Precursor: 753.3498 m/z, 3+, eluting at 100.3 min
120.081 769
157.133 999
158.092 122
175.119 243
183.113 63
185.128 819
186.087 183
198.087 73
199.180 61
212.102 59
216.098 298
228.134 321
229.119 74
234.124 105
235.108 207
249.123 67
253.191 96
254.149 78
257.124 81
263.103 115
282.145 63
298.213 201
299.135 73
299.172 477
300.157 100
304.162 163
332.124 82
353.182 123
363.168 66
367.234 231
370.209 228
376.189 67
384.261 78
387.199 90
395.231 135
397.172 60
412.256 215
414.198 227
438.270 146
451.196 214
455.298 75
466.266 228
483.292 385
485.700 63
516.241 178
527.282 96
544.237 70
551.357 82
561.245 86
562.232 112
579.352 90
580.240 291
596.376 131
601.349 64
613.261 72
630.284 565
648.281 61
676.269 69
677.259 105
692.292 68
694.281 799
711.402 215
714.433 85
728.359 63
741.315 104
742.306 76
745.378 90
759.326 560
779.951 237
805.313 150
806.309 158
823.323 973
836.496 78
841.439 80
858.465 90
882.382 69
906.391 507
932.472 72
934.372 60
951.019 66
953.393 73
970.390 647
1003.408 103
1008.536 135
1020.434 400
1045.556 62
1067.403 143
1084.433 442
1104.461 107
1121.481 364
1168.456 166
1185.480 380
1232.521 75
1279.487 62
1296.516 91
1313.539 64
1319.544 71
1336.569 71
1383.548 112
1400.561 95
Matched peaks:
157.133	a2+
823.323	y6+
185.128	b2+
694.281	y5+
120.081	imm. F
970.390	y7+
630.284	y5-CH4SO+
759.326	y6-CH4SO+
906.391	y7-CH4SO+
299.172	internal LNA
1084.433	y8+
1020.434	y8-CH4SO+
483.292	b5+
1185.480	y9+
1121.481	y9-CH4SO+
228.134	internal LN
216.098	internal SQ
580.240	y4+
175.119	y1+
466.266	b5-NH3+
414.198	internal NALD
412.256	b4+
711.402	b7+
451.196	y3+
235.108	internal FS
298.213	b3+
186.087	internal NA
516.241	y4-CH4SO+
1168.456	y9-NH3+
304.162	y2+
805.313	y6-H2O+
1067.403	y8-NH3+
395.231	b4-NH3+
596.376	b6+
158.092	y1-NH3+
263.103	internal DF
1383.548	y11-NH3+
562.232	y4-H2O+
677.259	y5-NH3+
300.157	internal ALD
1400.561	y11+
1296.516	y10-NH3+
387.199	y3-CH4SO+
858.465	b8+
579.352	b6-NH3+
841.439	b8-NH3+
384.261	a4+
455.298	a5+
229.119	internal LD
198.087	internal SQ-H2O
1336.569	y11-CH4SO+
676.269	y5-H2O+
376.189	internal LDF
363.168	internal FSQ
1313.539	y10+
485.700	y7++
Proposed peptides: {"ALLNALDFSQTNFENEM[+15.9949]ER": 0.99}
PTMs: oxidation on M17
Error: -2.0 ppm
Share of listed intensity explained: 79%
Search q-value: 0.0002
Neutral mass: 2257.028 Da
Residues the ladder does not order: A1-L2

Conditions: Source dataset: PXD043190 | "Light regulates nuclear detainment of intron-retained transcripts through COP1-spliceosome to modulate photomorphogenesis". Source species: Arabidopsis thaliana. Digestion protease: trypsin. Instrument and fragmentation method: Orbitrap Fusion, HCD.